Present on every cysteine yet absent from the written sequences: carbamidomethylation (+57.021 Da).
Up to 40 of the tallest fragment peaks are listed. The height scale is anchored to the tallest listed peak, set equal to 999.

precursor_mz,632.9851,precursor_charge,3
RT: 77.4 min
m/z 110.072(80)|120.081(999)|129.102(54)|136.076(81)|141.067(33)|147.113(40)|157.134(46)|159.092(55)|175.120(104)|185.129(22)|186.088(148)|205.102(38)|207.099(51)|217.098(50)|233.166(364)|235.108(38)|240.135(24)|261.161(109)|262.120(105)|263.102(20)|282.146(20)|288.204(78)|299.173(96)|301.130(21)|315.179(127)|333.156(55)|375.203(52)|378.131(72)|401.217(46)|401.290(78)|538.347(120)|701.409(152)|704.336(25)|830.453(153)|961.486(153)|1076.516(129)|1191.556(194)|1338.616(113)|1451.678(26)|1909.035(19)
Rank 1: LFNALFDDMEYHILR (prob. 99%)
Chemical formula: C88H129N21O24S
Monoisotopic mass: 1895.9240 Da
Share of listed intensity explained: 86%
Source protein: Polyribonucleotide nucleotidyltransferase (pnp, A0A0B7H0R7)
Neutral mass: 1895.933 Da
Order not fixed by the main ion series: L1-F2
Peak labels: y_1 = 175.120 | y_2 = 288.204 | y_3 = 401.290 | y_4 = 538.347 | y_5 = 701.409 | y_6 = 830.453 | y_7 = 961.486 | y_8 = 1076.516 | y_9 = 1191.556 | y_10 = 1338.616 | y_11 = 1451.678 | b_2 = 261.161 | b_3 = 375.203 | a_2 = 233.166 | int. AL-CO = 157.134 | int. AL = 185.129 | int. NA = 186.088 | int. FD-CO = 235.108 | int. FN = 262.120 | int. FD = 263.102 | int. NAL = 299.173 | int. YH = 301.130 | int. FNA = 333.156 | int. FDD = 378.131 | immonium H = 110.072 | immonium F = 120.081 | immonium Y = 136.076

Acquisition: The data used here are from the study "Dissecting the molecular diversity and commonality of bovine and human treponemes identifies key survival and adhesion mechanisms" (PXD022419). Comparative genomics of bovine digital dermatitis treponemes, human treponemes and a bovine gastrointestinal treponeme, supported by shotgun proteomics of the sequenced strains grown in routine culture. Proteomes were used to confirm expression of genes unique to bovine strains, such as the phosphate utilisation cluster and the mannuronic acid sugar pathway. The sample: material: cell pellet. Digest: trypsin. Acquisition instrument: Q Exactive.